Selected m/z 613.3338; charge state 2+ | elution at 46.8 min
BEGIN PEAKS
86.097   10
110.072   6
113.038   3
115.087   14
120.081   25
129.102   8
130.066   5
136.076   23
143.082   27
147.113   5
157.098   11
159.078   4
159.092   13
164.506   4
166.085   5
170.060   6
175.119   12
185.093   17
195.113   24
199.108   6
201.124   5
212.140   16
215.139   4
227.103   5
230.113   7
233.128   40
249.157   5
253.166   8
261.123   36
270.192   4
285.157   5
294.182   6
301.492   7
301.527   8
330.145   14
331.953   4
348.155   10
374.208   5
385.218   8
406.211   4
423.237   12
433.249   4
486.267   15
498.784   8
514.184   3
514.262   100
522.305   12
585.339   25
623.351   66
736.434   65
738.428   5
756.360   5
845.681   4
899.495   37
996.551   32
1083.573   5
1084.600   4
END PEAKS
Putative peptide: AASPYITVTFR
Confidence: 0.99
PTMs: none | Chemical formula: C57H88N14O16 | Precursor error: +2.3 ppm
Fragment ions:
BEGIN PEAKS
86.097   10 [immonium L/I]
110.072   6 [?]
113.038   3 [?]
115.087   14 [a2]
120.081   25 [immonium F]
129.102   8 [?]
130.066   5 [?]
136.076   23 [immonium Y]
143.082   27 [b2]
147.113   5 [?]
157.098   11 [int(SP-CO)]
159.078   4 [int(AS)]
159.092   13 [?]
164.506   4 [?]
166.085   5 [?]
170.060   6 [?]
175.119   12 [y1]
185.093   17 [int(SP)]
195.113   24 [?]
199.108   6 [?]
201.124   5 [int(TV)]
212.140   16 [?]
215.139   4 [int(IT)]
227.103   5 [?]
230.113   7 [b3]
233.128   40 [int(PY-CO)]
249.157   5 [?]
253.166   8 [?]
261.123   36 [int(PY)]
270.192   4 [?]
285.157   5 [?]
294.182   6 [?]
301.492   7 [?]
301.527   8 [?]
330.145   14 [int(SPY-H2O)]
331.953   4 [?]
348.155   10 [int(SPY)]
374.208   5 [int(PYI)]
385.218   8 [?]
406.211   4 [y3-NH3]
423.237   12 [y3]
433.249   4 [?]
486.267   15 [?]
498.784   8 [y8^2+]
514.184   3 [?]
514.262   100 [?]
522.305   12 [y4]
585.339   25 [?]
623.351   66 [y5]
736.434   65 [y6]
738.428   5 [?]
756.360   5 [?]
845.681   4 [?]
899.495   37 [y7]
996.551   32 [y8]
1083.573   5 [y9]
1084.600   4 [?]
END PEAKS

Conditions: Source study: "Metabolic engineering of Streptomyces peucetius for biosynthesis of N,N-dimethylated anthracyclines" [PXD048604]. Organism(s): Streptomyces peucetius subsp. caesius. Proteolysis was carried out with trypsin. The peptide ions were fragmented by HCD; the mass spectrometer was Q Exactive HF.